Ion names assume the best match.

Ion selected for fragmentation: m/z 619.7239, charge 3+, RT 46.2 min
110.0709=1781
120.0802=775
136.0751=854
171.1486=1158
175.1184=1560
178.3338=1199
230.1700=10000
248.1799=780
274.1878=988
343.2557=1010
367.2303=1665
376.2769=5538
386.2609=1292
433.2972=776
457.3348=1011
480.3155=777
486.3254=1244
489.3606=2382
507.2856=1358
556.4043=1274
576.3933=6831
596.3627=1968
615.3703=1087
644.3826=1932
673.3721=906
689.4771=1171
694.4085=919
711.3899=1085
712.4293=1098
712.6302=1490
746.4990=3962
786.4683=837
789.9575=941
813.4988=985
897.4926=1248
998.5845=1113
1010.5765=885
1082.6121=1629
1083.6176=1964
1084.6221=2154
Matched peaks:
- 376.2769: y1
- 489.3606: y2
- 576.3933: y3
- 689.4771: y4
- 746.4990: y5
- 556.4043: b3
- 813.4988: b5
- 998.5845: b8
- 171.1486: a2
- 615.3703: int. K(+229.16)QE
- 230.1700: tag ion
Rank 1: VVK(+229.16)QEAGGLGISIK(+229.16)
Assignment confidence: 0.98
Formula: C78[13C]8H151N19[15N]2O23
Calculated monoisotopic mass: 1856.1501 Da
Explained intensity: 50%
Protein: Beta-2-syntrophin (SNTB2, Q13425)
Organism: Homo sapiens
Precursor neutral mass: 1856.150 Da
Order not shown by the fragments: V1-K3, Q4-E5, A6-G8

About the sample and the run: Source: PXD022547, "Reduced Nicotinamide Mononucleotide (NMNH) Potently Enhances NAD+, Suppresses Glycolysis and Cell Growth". organism=Homo sapiens. Recorded for this sample: material: cultured cells. Enzymatic digestion was performed using trypsin. Instrument: Orbitrap Fusion Lumos; fragmentation: HCD.